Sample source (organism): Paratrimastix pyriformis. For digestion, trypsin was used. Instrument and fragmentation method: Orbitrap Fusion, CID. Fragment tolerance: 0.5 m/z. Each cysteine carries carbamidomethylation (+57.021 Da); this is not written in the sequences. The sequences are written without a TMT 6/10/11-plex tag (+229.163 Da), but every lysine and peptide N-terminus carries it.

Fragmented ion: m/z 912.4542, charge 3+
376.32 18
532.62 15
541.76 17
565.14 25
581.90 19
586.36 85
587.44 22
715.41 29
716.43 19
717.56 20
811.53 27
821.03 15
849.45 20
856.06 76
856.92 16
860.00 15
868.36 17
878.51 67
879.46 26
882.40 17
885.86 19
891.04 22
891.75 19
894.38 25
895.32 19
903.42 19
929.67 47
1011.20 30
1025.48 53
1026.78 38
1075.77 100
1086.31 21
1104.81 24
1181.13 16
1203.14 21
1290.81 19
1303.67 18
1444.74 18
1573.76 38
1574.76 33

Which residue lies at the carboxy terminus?
Lysine [K].

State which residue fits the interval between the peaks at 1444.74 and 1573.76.
Observed 129.02, residue mass 129.04, matched to glutamate (E).

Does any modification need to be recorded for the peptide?
None.

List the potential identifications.
GYDFVTCTEAAEHFYEPLK
Assignment confidence: near certain
Could also be: none close

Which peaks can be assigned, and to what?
[(376.32, "y1"), (565.14, "b3"), (581.90, "y7^2+"), (586.36, "y3"), (587.44, "y3 isotope"), (715.41, "y4"), (717.56, "y10^2+"), (856.06, "b13^2+"), (878.51, "y5"), (879.46, "y5 isotope"), (894.38, "b6-18"), (903.42, "y13-18^2+"), (929.67, "b14^2+"), (1011.20, "b15^2+"), (1025.48, "y6"), (1075.77, "b16^2+"), (1086.31, "y16^2+"), (1444.74, "b11"), (1573.76, "b12"), (1574.76, "b12 isotope")]